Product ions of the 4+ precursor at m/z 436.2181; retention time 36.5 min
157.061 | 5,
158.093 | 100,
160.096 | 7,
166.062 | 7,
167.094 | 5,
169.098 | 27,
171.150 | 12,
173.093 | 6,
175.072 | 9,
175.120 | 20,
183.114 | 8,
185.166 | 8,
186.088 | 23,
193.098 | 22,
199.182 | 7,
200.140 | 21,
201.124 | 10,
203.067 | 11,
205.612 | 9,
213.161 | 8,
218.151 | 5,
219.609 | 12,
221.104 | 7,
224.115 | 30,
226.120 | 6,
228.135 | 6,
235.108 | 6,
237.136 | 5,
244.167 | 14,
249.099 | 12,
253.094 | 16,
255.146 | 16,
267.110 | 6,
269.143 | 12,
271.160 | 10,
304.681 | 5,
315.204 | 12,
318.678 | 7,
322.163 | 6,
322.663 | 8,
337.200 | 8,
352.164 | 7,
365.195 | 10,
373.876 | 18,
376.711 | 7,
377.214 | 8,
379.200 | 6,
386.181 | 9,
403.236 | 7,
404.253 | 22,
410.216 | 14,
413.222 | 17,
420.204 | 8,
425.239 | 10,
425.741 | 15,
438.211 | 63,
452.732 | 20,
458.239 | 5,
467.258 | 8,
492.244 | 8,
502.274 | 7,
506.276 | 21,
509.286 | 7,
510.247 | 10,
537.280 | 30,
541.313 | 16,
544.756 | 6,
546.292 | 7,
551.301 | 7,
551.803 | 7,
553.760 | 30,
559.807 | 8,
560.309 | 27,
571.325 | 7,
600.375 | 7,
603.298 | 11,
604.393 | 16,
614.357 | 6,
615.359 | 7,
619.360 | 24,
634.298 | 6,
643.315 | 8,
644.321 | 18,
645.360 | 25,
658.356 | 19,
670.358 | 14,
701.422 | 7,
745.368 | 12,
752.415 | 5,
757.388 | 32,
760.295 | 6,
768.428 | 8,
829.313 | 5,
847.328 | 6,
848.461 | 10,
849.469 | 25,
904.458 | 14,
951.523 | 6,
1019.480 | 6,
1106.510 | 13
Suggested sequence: GKDHVVSDFSEHGSLK, firm, 99%
Modifications: none
Elemental formula: C75H116N22O26
Monoisotopic mass: 1740.8431 Da
Intensity explained: 32%
Protein's organism: Homo sapiens
Peak assignments: 169.098: b2-NH3; 219.609: b4²⁺; 269.143: b5²⁺; 271.160: y5²⁺; 318.678: b6²⁺; 352.164: internal DHV; 379.200: y7²⁺; 404.253: y4; 410.216: a4; 420.204: b4-H2O; 438.211: b4; 452.732: y8²⁺; 509.286: a5; 510.247: y9²⁺; 537.280: b5; 541.313: y5; 544.756: y10-H2O²⁺; 553.760: y10²⁺; 603.298: y11²⁺; 644.321: y12-NH3²⁺; 670.358: y6; 757.388: y7; 904.458: y8; 1019.480: y9; 1106.510: y10

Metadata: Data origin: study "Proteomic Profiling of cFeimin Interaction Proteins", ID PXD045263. Biological source: Homo sapiens. Recorded for this sample: strain: HSkMC; material: skeletal muscle cells; genotype: overexpression of Flag-tagged cFeimin; treatment: adenoviral infection; bait Flag-cFeimin; time: 48 h differentiation; extract: anti-Flag (DYKDDDK) agarose pull-down; fraction: gel region 50-75 kDa. The sample was digested using trypsin. Fragmentation: HCD; instrument: Orbitrap Fusion.